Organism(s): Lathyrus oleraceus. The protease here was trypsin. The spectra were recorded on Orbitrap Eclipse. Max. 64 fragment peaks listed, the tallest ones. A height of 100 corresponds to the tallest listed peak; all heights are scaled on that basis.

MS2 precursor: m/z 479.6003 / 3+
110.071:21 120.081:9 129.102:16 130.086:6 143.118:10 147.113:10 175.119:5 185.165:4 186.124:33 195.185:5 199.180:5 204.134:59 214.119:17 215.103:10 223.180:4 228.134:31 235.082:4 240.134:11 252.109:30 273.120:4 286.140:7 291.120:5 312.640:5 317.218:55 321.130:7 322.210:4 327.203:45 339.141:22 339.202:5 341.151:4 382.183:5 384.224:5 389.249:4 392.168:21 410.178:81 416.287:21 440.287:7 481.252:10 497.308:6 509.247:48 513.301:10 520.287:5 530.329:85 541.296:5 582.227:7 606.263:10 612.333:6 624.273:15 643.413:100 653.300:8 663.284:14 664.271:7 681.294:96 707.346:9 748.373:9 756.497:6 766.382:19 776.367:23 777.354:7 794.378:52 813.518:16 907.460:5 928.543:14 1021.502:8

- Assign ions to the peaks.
  643.413 (y6), 681.294 (b7), 530.329 (y5), 410.178 (b4), 204.134 (y2), 317.218 (y3), 794.378 (b8), 509.247 (b5), 327.203 (int INV), 186.124 (y2-H2O), 228.134 (int IN), 252.109 (b2), 776.367 (b8-H2O), 339.141 (b3), 416.287 (y4), 392.168 (b4-H2O), 110.071 (imm H), 766.382 (a8), 214.119 (int NV), 813.518 (y8), 129.102 (y1-H2O), 624.273 (b6), 928.543 (y9), 663.284 (b7-H2O), 606.263 (b6-H2O), 147.113 (y1), 513.301 (y5-NH3), 215.103 (int VN[Deamidated]), 481.252 (a5), 653.300 (a7), 1021.502 (b10), 664.271 (b7-NH3), 777.354 (b8-NH3), 321.130 (b3-H2O), 440.287 (int LINV), 286.140 (int AVN[Deamidated]), 756.497 (y7), 130.086 (y1-NH3), 907.460 (b9), 382.183 (a4), 312.640 (b6^2), 384.224 (int NVIG), 235.082 (b2-NH3), 341.151 (b7^2), 322.210 (y6^2), 273.120 (int NSA)

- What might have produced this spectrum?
  HNSAVN[Deamidated]GLINVIGK
Confidence in the match: 99%

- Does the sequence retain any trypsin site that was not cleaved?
  Zero missed sites.

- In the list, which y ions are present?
  y1, y2, y3, y4, y5, y6, y7, y8 and y9.

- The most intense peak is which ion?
  m/z 643.413 is assigned as y6, that is, the last 6 residues (INVIGK), charge 1+.

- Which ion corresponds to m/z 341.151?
  m/z 341.151 is assigned as b7^2, that is, the first 7 residues (HNSAVNG), charge 2+.